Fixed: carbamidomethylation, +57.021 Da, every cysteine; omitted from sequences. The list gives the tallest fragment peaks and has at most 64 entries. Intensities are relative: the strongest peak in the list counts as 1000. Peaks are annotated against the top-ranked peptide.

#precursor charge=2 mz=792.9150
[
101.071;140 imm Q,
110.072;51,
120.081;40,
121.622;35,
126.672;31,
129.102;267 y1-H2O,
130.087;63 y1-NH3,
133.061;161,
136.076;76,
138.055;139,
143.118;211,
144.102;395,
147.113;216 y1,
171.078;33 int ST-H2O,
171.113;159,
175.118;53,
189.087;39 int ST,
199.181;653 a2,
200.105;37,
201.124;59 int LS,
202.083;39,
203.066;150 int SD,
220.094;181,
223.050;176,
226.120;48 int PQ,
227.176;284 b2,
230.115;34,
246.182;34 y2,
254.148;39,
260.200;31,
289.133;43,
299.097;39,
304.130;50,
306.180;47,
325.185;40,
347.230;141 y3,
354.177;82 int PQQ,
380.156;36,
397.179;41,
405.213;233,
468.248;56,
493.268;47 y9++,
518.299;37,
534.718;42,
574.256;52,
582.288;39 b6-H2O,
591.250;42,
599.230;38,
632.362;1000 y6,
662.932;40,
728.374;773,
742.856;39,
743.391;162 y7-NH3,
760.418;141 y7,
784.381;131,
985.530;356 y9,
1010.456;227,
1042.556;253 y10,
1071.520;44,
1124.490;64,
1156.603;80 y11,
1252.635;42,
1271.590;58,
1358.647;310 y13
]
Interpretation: ILSDNGPQQPSTTVK - confident, 99%
PTMs: none
Elemental formula: C67H113N19O25
Calculated monoisotopic mass: 1583.8155 Da
Intensity explained: 53%
Cleavages seen: 9 of 14
Protein's organism: Homo sapiens
Observed mass: 1583.815 Da
Residues the ladder does not order: S3-D4, P7-Q8, P10-T12

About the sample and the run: The sample was taken from Homo sapiens. Experimental condition: material: liver tissue; method: LC-MS/MS, Q Exactive HF. Precursor fragmentation: HCD.